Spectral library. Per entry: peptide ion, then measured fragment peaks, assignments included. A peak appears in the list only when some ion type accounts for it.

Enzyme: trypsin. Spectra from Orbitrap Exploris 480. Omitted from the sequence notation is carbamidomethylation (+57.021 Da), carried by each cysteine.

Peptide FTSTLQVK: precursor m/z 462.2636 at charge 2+
120.081 | 1.000 [immonium F]
129.102 | 0.038 [y1-H2O]
130.087 | 0.036 [y1-NH3]
147.113 | 0.050 [y1]
161.092 | 0.019 [TS-CO internal]
171.077 | 0.015 [TS-H2O internal]
189.087 | 0.029 [TS internal]
200.140 | 0.012 [QV-CO internal]
221.129 | 0.385 [a2]
228.134 | 0.021 [QV internal]
231.113 | 0.056 [b2-H2O]
242.151 | 0.075 [LQ internal]
246.182 | 0.080 [y2]
249.124 | 0.092 [b2]
284.161 | 0.048 [STL-H2O internal]
302.171 | 0.015 [STL internal]
318.143 | 0.011 [b3-H2O]
341.219 | 0.012 [LQV internal]
343.198 | 0.026 [TLQ internal]
356.230 | 0.044 [y3-H2O]
357.213 | 0.056 [y3-NH3]
374.240 | 0.049 [y3]
403.218 | 0.012 [TSTL internal]
430.229 | 0.069 [STLQ internal]
487.324 | 0.067 [y4]
588.373 | 0.067 [y5]
657.393 | 0.012 [y6-H2O]
675.404 | 0.365 [y6]
758.441 | 0.018 [y7-H2O]
776.452 | 0.186 [y7]
ID confidence: firm